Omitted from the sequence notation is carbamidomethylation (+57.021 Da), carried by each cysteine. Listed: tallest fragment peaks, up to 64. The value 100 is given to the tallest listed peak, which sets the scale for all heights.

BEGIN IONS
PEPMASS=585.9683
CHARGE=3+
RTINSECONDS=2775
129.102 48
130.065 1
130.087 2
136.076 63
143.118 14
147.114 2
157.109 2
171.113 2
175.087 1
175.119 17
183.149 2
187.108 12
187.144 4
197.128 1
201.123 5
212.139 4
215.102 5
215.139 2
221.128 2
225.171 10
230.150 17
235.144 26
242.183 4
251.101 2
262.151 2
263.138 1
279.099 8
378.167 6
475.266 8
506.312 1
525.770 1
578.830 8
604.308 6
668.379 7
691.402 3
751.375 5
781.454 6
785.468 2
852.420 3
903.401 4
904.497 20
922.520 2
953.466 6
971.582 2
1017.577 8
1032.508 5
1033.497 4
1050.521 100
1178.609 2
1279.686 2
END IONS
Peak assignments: [(175.119, "y1 +R"), (262.151, "y2 +S"), (475.266, "y4 +NV"), (604.308, "y5 +E"), (751.375, "y6 +F"), (852.420, "y7 +T"), (953.466, "y8 +T"), (1050.521, "y9 +P"), (525.770, "y9++"), (1178.609, "y10 +K"), (1279.686, "y11 +T"), (263.138, "b2 +VY"), (378.167, "b3 +D"), (157.109, "y1-H2O"), (1032.508, "y9-H2O"), (1033.497, "y9-NH3"), (235.144, "a2"), (187.108, "VS internal"), (201.123, "VT internal"), (212.139, "TK-H2O internal"), (215.102, "DV internal"), (230.150, "TK internal"), (251.101, "YD-CO internal"), (279.099, "YD internal"), (136.076, "Y immonium")]
Ranking:
- VYDVTKPTTFENVSR | 99%
Modifications: none | Molecular formula: C78H122N20O26 | Intensity explained: 66% | Backbone bonds with an ion: 12 of 14 | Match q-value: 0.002 | Observed mass: 1754.883 Da

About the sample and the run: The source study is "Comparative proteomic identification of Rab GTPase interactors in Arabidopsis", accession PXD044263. The sample was obtained from Arabidopsis thaliana. The sample: strain: Col-0; material: roots; treatment: naphthyl acetic acid; dose: 5 µM; time: 3 days after treatment (17 days growth); medium: 0.3x Murashige and Skoog, 1% sucrose, liquid; extract: anti-GFP co-immunoprecipitation of crosslinked microsomes. enzyme=trypsin. Measured on Q Exactive.